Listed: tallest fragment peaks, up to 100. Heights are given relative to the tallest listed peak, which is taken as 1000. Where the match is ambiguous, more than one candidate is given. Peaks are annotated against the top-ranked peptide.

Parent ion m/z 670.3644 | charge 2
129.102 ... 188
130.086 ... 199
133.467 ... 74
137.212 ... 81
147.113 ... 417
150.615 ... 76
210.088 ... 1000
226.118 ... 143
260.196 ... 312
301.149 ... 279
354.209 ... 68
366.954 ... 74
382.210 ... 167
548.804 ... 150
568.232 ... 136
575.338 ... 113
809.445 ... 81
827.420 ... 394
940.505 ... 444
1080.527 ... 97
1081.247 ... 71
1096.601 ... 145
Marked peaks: 147.113 is y1+ +K, 260.196 is y2+ +I, 575.338 is y5+ +VSE, 827.420 is y7+ +HD, 940.505 is y8+ +I, 1096.601 is y10+ +GV, 548.804 is y10++, 301.149 is b4+, 1080.527 is b11+, 129.102 is y1-H2O+, 130.086 is y1-NH3+, 226.118 is b3-H2O+, 382.210 is b5-H2O+
First choice: GSVGVIHDVSEIK
Confidence in the match: very strong, 99%
Modifications: none
Molecular formula: C58H98N16O20
Mass error: -0.1 ppm
Share of listed intensity explained: 65%
Bond coverage: 7 of 12
Taxon: Bacillus subtilis

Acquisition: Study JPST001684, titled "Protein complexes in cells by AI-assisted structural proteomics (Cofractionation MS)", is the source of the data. Organism: Bacillus subtilis subsp. subtilis str. 168. Sample details: strain: 168. Proteins were subjected to digestion with trypsin. Acquired on Q Exactive.